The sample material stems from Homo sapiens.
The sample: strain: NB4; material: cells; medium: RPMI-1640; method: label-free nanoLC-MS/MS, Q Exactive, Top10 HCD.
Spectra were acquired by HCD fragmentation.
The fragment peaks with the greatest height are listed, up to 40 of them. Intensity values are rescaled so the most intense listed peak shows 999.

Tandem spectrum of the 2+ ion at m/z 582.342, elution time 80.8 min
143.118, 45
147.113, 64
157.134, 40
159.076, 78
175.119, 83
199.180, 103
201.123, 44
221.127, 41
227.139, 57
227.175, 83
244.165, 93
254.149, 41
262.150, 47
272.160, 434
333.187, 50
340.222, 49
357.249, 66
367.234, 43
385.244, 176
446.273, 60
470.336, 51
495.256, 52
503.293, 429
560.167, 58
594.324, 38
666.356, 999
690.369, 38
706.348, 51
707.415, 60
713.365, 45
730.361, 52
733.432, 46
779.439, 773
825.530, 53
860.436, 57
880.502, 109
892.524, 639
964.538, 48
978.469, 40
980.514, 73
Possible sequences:
  TGILLYGLASR	near certain
Modifications: none; Molecular formula: C53H90N14O15; Bonds covered: 9 of 10; From protein: Glutamine--tRNA ligase (QARS1, P47897); Order not shown by the fragments: T1-G2
Assignments:
ion	m/z
y6+	666.356
y7+	779.439
y8+	892.524
b3+	272.160
y5+	503.293
b4+	385.244
int(IL-CO)	199.180
a3+	244.165
int(IL)	227.175
y1+	175.119
b2+	159.076
a4+	357.249
y4+	446.273
y3+	333.187
y2+	262.150
b4-H2O+	367.234
b3-H2O+	254.149